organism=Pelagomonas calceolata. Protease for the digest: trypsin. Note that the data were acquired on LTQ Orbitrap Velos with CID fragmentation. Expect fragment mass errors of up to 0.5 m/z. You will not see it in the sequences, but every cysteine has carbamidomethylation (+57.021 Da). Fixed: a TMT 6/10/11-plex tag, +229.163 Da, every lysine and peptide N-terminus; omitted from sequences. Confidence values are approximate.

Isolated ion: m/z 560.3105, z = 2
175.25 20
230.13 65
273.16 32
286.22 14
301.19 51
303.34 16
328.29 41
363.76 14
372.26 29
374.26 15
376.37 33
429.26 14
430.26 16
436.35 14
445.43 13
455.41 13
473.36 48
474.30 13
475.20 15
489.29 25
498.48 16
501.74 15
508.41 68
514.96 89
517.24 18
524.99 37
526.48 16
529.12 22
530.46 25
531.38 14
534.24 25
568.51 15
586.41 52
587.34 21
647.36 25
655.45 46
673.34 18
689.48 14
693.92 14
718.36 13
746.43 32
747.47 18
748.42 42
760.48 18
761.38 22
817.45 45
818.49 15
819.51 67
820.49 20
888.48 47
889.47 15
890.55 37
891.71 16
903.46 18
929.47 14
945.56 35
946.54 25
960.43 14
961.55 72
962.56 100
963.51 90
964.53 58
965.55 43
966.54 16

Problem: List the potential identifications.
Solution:
1) AATLCAAGR: high

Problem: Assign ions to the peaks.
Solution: 819.51 y8 | 586.41 b4 | 301.19 b1 | 473.36 b3 | 888.48 b7 | 817.45 b6 | 748.42 y7 | 945.56 b8 | 273.16 a1 | 746.43 b5 | 372.26 b2 | 946.54 b8 isotope | 647.36 y6 | 534.24 y5 | 587.34 b4 isotope | 175.25 y1 | 820.49 y8 isotope | 747.47 b5 isotope | 517.24 y5-NH3 | 303.34 y3 | 818.49 b6 isotope | 374.26 y4 | 889.47 b7 isotope | 286.22 y3-NH3 | 455.41 b3-H2O | 474.30 b3 isotope

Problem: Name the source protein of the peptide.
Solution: Armadillo repeat-containing protein 6 (PECAL_3P26990, A0A8J2WZS5), residues 92 to 100.

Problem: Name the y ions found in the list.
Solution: y1, y3, y4, y5, y6, y7 and y8.

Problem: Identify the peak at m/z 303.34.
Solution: m/z 303.34 corresponds to y3, i.e. the last 3 residues (AGR), charge 1+.

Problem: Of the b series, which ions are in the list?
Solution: b1, b2, b3, b4, b5, b6, b7 and b8.